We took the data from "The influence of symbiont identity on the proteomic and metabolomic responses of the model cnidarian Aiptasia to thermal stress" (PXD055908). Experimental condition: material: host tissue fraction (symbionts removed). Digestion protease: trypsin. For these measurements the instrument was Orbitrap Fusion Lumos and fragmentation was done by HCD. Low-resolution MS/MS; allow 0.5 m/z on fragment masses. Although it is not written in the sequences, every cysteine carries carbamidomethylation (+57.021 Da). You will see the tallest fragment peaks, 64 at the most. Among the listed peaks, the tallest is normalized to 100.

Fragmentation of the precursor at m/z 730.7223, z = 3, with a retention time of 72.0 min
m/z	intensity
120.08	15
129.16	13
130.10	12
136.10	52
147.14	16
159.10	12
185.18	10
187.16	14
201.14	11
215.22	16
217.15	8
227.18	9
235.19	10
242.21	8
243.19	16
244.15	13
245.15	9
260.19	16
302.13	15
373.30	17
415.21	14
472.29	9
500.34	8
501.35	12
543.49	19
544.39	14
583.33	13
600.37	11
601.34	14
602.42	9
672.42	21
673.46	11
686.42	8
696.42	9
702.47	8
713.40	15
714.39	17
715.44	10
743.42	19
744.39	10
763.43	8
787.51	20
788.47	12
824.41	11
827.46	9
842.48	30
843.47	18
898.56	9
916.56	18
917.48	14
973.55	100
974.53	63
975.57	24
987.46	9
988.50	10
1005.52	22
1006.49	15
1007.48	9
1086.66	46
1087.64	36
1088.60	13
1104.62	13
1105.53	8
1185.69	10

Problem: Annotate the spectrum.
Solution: 147.14 [y1 +K], 260.19 [y2 +L], 373.30 [y3 +I], 187.16 [y3²⁺], 543.49 [y5 +GL], 672.42 [y6 +E], 787.51 [y7 +D], 916.56 [y8 +E], 973.55 [y9 +G], 1086.66 [y10 +L], 1185.69 [y11 +V], 243.19 [b2 +LE], 500.34 [b5 +SGI], 743.42 [b7 +QD], 842.48 [b8 +V], 1005.52 [b9 +Y], 1104.62 [b10 +V], 702.47 [b13²⁺ +LGE], 129.16 [y1-H2O], 242.21 [y2-H2O], 898.56 [y8-H2O], 988.50 [b9-NH3], 215.22 [a2], 302.13 [a3], 472.29 [a5], 600.37 [a6 or b11-H2O²⁺], 824.41 [b15²⁺ or b8-H2O], 136.10 [Y immonium], 673.46 [y6 iso1], 744.39 [b7 iso1], 788.47 [y7 iso1], 843.47 [b8 iso1], 1006.49 [b9 iso1], 1087.64 [y10 iso1], 1105.53 [b10 iso1]

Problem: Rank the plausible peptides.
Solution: LESGIQDVYVLGEDEGLILK
Probability: 0.99